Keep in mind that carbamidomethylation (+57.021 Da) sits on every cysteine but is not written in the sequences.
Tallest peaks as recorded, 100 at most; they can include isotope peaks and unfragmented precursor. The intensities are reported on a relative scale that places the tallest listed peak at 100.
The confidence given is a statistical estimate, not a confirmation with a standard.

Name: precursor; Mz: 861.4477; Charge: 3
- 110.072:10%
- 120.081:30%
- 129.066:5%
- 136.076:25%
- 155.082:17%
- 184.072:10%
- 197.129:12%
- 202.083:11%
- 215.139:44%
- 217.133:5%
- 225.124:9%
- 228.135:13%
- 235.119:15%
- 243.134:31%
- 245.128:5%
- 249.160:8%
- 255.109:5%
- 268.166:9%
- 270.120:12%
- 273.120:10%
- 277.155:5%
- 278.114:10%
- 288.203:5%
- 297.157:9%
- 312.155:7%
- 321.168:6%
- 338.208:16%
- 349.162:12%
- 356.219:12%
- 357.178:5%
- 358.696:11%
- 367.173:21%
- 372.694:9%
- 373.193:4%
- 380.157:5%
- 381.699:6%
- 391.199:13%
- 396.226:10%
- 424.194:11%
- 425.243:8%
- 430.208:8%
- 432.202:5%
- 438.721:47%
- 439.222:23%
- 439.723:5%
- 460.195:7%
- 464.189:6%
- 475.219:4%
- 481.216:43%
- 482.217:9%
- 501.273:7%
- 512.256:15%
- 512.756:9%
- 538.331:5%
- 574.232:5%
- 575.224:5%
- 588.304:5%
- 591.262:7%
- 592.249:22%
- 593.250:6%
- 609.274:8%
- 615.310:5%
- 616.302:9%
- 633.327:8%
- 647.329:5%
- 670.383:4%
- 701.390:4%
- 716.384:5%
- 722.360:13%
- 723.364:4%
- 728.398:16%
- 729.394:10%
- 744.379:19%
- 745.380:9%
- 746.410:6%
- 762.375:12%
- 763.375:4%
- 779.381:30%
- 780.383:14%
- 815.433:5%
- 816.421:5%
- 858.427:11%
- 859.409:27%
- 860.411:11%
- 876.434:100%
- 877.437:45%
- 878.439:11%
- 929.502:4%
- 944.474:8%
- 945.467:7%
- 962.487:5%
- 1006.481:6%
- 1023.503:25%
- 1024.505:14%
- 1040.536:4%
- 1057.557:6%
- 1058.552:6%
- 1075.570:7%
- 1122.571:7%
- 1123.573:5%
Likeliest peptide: EILYNLESLINSAVFPGLQGGPHN (0.99)
Modifications: none; Error: +1.4 ppm; Measured neutral mass: 2581.321 Da; Residues the ladder does not order: E1-I2, Y4-N5, E7-S8, I10-A13, H23-N24
Fragment assignments:
* 270.120 = y2
* 367.173 = y3
* 424.194 = y4
* 481.216 = y5
* 609.274 = y6
* 722.360 = y7
* 779.381 = y8
* 876.434 = y9
* 438.721 = y9++
* 1023.503 = y10
* 512.256 = y10++
* 1122.571 = y11
* 243.134 = b2
* 356.219 = b3
* 633.327 = b5
* 746.410 = b6
* 962.487 = b8
* 1075.570 = b9
* 349.162 = y3-H2O
* 464.189 = y5-NH3
* 592.249 = y6-NH3
* 859.409 = y9-NH3
* 430.208 = y9-NH3++
* 1006.481 = y10-NH3
* 225.124 = b2-H2O
* 338.208 = b3-H2O
* 501.273 = b4-H2O
* 615.310 = b5-H2O
* 616.302 = b5-NH3
* 728.398 = b6-H2O
* 858.427 = b7-NH3
* 944.474 = b8-H2O
* 1057.557 = b9-H2O
* 1058.552 = b9-NH3
* 215.139 = a2
* 155.082 = int PG
* 184.072 = int NS-H2O
* 202.083 = int NS
* 217.133 = int FP-CO
* 228.135 = int NL
* 235.119 = int PH
* 245.128 = int FP
* 249.160 = int LY-CO
* 255.109 = int NSA-H2O
* 268.166 = int PGL
* 273.120 = int NSA
* 277.155 = int LY
* 278.114 = int YN
* 357.178 = int NLE
* 391.199 = int LYN
* 396.226 = int PGLQ
* 110.072 = Imm-H
* 120.081 = Imm-F
* 136.076 = Imm-Y
* 439.222 = y9++ 13C
* 439.723 = y9++ 13C2
* 482.217 = y5 13C
* 512.756 = y10++ 13C
* 593.250 = y6-NH3 13C
* 723.364 = y7 13C
* 780.383 = y8 13C
* 860.411 = y9-NH3 13C
* 877.437 = y9 13C
* 878.439 = y9 13C2
* 1024.505 = y10 13C
* 1123.573 = y11 13C

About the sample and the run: The specimen is from Homo sapiens. The method of fragmentation was HCD.